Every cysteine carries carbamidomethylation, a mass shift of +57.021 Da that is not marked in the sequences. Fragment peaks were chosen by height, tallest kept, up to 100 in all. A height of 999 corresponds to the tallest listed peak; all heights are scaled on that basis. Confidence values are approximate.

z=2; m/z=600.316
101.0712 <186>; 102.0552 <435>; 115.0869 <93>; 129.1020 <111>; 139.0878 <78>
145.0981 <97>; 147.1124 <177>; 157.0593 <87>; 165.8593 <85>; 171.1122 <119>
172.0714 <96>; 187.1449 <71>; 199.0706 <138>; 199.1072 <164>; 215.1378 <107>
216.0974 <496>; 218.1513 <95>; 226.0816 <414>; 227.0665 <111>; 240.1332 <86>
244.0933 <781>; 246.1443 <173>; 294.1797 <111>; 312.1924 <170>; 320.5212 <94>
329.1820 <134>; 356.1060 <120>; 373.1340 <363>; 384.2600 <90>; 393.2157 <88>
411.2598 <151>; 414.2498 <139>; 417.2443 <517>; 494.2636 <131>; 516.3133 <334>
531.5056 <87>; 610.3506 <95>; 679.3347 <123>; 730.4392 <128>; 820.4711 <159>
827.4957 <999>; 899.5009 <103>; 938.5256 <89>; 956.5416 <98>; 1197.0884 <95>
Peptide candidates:
* NEEPTIVAQAK | firm
Modifications: none
Formula: C51H86N14O19
Explained intensity: 78%
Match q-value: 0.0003
Neutral mass: 1198.617 Da
Order not fixed by the main ion series: N1-E2, T5-I6, A8-Q9
Ion assignments:
827.4957	y8
244.0933	b2
417.2443	y4
216.0974	a2
102.0552	immonium E
226.0816	b2-H2O
373.1340	b3
516.3133	y5
101.0712	immonium Q
147.1124	y1
312.1924	int PTI
199.1072	int PT
411.2598	int PTIV
414.2498	y8^2+
329.1820	y3-NH3
730.4392	y7
356.1060	b3-NH3
171.1122	int VA
294.1797	int PTI-H2O
227.0665	b2-NH3
129.1020	y1-H2O
215.1378	int TI
956.5416	y9
218.1513	y2
610.3506	int PTIVAQ
938.5256	y9-H2O
187.1449	int TI-CO

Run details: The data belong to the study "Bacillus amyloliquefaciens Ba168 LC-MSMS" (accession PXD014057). The sample was sourced from Bacillus amyloliquefaciens. Shotgun proteomic profiling of the secreted proteins of the biocontrol strain Bacillus amyloliquefaciens Ba168 to identify antimicrobial proteins active against apple blue mold (Penicillium expansum). A single culture supernatant protein sample was analysed; no comparative groups. The sample: strain: Ba168 (CGMCC 6462); material: culture supernatant proteins; medium: inorganic nitrogen medium (glucose, ammonium sulfate); time: 72 h; extract: ammonium sulfate precipitate, tryptic digest. Peptides were generated by digestion with trypsin. The instrument was Q Exactive.